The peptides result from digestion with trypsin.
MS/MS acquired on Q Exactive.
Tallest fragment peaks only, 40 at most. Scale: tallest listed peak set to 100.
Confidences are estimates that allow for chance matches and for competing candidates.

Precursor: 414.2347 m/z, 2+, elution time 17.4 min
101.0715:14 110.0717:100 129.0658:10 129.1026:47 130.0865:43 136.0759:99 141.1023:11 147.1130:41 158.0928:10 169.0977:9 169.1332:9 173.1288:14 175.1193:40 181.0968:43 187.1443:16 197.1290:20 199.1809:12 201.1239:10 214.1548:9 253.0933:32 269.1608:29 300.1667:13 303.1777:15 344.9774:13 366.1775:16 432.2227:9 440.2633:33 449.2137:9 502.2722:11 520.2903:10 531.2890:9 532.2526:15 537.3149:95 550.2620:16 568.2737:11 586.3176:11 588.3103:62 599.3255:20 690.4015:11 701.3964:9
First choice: HDITTLK
Chance of being right: 99%
Elemental formula: C36H62N10O12
Theoretical neutral mass: 826.4549 Da
Neutral mass: 826.455 Da
Interpreted peaks:
  147.1130 y1
  690.4015 y6
  253.0933 b2
  366.1775 b3
  568.2737 b5
  129.1026 y1-18
  130.0865 y1-17
  449.2137 b4-18
  550.2620 b5-18
  110.0717 imm H